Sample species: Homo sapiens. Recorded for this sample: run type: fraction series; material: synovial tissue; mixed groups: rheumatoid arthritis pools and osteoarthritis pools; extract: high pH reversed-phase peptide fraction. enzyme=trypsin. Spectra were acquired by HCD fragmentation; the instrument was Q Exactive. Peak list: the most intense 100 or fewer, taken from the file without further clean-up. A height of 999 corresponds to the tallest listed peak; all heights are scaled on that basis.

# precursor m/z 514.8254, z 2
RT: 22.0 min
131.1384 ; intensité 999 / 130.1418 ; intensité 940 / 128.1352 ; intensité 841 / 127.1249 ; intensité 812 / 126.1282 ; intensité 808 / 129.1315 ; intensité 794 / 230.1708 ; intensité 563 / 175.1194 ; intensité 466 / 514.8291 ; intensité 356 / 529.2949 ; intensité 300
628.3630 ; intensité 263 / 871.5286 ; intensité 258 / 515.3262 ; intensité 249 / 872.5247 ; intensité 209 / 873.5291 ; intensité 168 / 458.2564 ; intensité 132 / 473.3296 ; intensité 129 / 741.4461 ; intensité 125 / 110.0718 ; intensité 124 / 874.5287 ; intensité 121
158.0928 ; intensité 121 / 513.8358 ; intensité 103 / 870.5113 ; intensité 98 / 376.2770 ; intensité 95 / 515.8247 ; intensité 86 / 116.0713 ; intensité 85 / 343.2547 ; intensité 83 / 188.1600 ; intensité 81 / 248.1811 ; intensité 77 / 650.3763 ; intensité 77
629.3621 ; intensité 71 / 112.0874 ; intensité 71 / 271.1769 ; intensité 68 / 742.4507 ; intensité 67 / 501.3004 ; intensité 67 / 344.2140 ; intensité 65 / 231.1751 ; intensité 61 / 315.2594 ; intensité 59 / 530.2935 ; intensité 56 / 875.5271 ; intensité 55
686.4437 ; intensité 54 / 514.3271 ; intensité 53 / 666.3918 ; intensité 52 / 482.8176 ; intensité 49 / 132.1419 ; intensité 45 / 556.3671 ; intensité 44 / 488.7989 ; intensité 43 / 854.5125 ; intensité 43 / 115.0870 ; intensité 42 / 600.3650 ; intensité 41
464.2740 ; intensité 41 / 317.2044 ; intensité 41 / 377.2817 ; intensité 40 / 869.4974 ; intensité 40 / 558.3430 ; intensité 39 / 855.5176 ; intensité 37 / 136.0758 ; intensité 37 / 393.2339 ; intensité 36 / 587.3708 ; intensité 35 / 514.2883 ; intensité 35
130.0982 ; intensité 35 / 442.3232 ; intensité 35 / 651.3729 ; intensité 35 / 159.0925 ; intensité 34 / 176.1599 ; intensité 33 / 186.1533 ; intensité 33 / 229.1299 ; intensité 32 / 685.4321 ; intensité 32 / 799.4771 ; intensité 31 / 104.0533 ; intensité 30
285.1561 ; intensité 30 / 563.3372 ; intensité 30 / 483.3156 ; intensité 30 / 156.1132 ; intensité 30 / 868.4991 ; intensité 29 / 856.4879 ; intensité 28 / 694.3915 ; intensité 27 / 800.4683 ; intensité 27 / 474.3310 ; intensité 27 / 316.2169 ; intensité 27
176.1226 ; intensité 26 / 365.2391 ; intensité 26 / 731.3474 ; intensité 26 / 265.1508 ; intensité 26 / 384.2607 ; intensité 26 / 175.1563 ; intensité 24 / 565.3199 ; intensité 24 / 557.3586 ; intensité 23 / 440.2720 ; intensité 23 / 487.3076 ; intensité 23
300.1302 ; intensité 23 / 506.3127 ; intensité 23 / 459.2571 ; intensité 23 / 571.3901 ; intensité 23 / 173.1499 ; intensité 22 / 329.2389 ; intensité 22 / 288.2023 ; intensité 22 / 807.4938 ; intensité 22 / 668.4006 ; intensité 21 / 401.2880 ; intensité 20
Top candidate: (tmt)-NNAVLLR [very high]
Modified residues: a TMT 6/10/11-plex tag on the N-terminus | Theoretical neutral mass: 1027.6341 Da | Intensity explained: 72% | Cleavages seen: 6 of 6 | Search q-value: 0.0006 | Protein: Enoyl-CoA delta isomerase 2 (ECI2, O75521) | Position in protein: 219-225 | Residues whose order the peaks leave open: none
Identified fragments: 131.1384 (tag reporter), 130.1418 (tag reporter), 128.1352 (tag reporter), 127.1249 (tag reporter), 126.1282 (tag reporter), 129.1315 (tag reporter), 230.1708 (intact tag), 175.1194 (y1), 514.8291 (precursor(2+)), 529.2949 (b3), 628.3630 (b4), 515.3262 (precursor(2+) isotope), 458.2564 (b2), 741.4461 (b5), 158.0928 (y1-17), 515.8247 (precursor(2+) 2nd isotope), 629.3621 (b4 isotope), 112.0874 (R-17 immonium), 271.1769 (y2-17), 742.4507 (b5 isotope), 501.3004 (a3), 344.2140 (b1), 231.1751 (intact tag isotope), 530.2935 (b3 isotope), 132.1419 (tag reporter isotope), 600.3650 (a4), 685.4321 (y6), 285.1561 (int NAV), 316.2169 (a1), 176.1226 (y1 isotope), 384.2607 (y3-17), 506.3127 (precursor-17(2+)), 459.2571 (b2 isotope), 571.3901 (y5), 288.2023 (y2), 401.2880 (y3)